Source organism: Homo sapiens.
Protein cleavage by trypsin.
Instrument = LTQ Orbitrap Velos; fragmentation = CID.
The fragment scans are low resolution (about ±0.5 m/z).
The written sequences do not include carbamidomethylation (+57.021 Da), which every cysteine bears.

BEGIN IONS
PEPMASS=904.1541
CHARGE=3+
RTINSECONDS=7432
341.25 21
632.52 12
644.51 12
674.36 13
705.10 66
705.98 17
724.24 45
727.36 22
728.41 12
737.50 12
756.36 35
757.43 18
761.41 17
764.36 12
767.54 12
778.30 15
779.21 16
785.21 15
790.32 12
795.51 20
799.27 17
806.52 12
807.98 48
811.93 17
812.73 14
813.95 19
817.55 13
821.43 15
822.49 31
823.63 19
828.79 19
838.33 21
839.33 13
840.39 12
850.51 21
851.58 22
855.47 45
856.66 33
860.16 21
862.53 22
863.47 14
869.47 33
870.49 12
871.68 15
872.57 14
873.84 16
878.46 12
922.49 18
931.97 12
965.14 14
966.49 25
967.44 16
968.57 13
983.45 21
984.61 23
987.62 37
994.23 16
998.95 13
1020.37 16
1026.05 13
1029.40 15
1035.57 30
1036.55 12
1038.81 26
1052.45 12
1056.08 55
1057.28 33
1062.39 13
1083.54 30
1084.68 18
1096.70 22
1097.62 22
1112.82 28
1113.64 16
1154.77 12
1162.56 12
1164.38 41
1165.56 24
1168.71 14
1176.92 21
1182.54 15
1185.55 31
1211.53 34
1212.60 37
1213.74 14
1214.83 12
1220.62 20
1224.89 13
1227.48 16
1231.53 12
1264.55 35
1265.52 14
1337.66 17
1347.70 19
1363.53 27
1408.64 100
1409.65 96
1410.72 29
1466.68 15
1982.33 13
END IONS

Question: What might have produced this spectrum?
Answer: TGLSQLHNALNDVK(+8)DIQQSLADVSK(+8)
P(correct): 99%

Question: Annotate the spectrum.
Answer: 1056.08: y19++, 807.98: b15++, 724.24: y13++, 855.47: y8, 987.62: y18++, 1264.55: b12, 1211.53: y11, 1185.55: b22++, 1035.57: b10, 1083.54: b20-H2O++, 1112.82: y20++, 1363.53: b13, 966.49: y9-NH3, 727.36: y7, 1096.70: y10, 851.58: y23+++ or b8, 838.33: y15++ or y8-NH3, 983.45: y9, 341.25: y3, 1220.62: y22++, 813.95: y22+++, 1347.70: y12, 922.49: b9, 967.44: y9-NH3 isotope, 1265.52: b12 isotope, 674.36: y12++, 737.50: b7, 1036.55: b10 isotope, 728.41: y7 isotope